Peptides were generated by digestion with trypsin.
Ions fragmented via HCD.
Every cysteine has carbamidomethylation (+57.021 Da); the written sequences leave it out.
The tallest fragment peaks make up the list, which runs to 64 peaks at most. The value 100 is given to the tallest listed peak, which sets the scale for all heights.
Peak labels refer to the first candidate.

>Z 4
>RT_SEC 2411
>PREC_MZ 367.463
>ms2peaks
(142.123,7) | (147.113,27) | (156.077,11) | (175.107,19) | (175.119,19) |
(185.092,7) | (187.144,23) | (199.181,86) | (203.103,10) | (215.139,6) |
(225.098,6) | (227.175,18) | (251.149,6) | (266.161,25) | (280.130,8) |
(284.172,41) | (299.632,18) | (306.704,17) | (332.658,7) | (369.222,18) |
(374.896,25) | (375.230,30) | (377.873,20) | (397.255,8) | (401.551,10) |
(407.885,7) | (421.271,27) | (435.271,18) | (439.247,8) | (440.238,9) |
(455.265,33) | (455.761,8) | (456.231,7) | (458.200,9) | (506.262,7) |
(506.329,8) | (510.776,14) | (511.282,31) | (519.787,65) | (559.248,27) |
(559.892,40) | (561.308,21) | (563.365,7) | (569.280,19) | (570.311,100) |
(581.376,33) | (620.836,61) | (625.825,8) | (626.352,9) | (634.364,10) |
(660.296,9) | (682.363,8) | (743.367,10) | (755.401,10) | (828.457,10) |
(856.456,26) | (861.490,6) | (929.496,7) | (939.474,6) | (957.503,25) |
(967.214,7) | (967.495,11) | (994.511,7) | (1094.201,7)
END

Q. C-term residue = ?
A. Residue: lysine (K).

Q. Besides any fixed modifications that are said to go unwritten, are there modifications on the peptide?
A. Yes - deamidation on N8.

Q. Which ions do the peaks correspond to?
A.
147.11: y1+
284.17: y2+
397.26: y3+
581.38: y5+
455.27: y8++
519.79: y9++
570.31: y10++
620.84: y11++
227.18: b2+
957.50: b9+
266.16: y2-H2O+
510.78: y9-H2O++
561.31: y10-H2O++
199.18: a2+
175.11: internal TT-CO
185.09: internal TT-H2O
187.14: internal LT-CO
203.10: internal TT
215.14: internal LT
251.15: internal IH
435.27: internal ALIH
458.20: internal EGRN[+0.9840]

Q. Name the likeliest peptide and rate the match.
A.
#1 ILTTEGRN[+0.9840]ALIHK	very high